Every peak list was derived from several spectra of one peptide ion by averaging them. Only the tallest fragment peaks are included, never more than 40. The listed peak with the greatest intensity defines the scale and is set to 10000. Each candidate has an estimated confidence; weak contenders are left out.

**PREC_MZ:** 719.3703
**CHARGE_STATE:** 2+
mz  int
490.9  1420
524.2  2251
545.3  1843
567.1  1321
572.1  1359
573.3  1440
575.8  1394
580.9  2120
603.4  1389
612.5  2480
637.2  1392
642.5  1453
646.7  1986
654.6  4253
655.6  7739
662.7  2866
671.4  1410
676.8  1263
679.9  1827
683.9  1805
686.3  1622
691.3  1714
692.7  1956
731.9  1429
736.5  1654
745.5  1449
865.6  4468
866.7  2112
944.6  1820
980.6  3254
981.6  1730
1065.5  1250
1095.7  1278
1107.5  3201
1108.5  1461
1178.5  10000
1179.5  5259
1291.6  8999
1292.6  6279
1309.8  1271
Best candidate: LTQDDRNTYALK (prob. 0.99)
Mods: none
Matched intensity: 54%
Bond coverage: 8 of 11
Taxon: Schizosaccharomyces pombe
Peak annotations:
- 865.6: y7
- 980.6: y8
- 490.9: y8++
- 1095.7: y9
- 612.5: y10++
- 573.3: b5
- 944.6: b8
- 1107.5: b9
- 1178.5: b10
- 1291.6: b11
- 545.3: a5
- 866.7: y7 13C
- 981.6: y8 13C
- 1108.5: b9 13C
- 1179.5: b10 13C
- 1292.6: b11 13C

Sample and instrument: Organism of origin: Schizosaccharomyces pombe. Fragment ions were generated by CID. Fragment masses are of low resolution, good to about 0.5 m/z.